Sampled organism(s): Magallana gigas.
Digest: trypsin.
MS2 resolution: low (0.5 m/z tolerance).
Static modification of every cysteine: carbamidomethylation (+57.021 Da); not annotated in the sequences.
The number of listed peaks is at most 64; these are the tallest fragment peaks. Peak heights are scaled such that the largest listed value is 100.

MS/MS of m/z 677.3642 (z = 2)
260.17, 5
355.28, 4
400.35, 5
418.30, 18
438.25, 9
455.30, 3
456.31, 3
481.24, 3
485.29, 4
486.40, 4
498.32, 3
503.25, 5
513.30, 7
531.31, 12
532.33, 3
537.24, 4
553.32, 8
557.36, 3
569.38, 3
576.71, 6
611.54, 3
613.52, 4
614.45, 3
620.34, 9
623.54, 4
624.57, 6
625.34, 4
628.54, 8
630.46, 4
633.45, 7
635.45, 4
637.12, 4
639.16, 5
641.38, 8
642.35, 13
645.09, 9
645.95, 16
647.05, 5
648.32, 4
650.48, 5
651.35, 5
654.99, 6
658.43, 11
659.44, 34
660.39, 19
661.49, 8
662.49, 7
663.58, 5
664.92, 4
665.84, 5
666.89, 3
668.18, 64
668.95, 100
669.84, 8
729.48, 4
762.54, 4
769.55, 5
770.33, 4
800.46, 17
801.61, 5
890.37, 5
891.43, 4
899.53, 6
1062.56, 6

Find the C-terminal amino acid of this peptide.
K (lysine).

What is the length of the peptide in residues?
12 amino acid residues.

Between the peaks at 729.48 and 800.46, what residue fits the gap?
Gap 70.98: alanine (A), residue mass 71.04.

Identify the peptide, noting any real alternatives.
{"QYYVATAANKPK": "99%"}

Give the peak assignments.
668.18 precursor-18^2
800.46 y8
438.25 b3-17
1062.56 y10
899.53 y9
801.61 y8 M+1
355.28 y3-17
729.48 y7
537.24 b4-17
557.36 y5
455.30 b3

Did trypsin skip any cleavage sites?
No site was missed.

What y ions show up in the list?
y5, y7, y8, y9 and y10.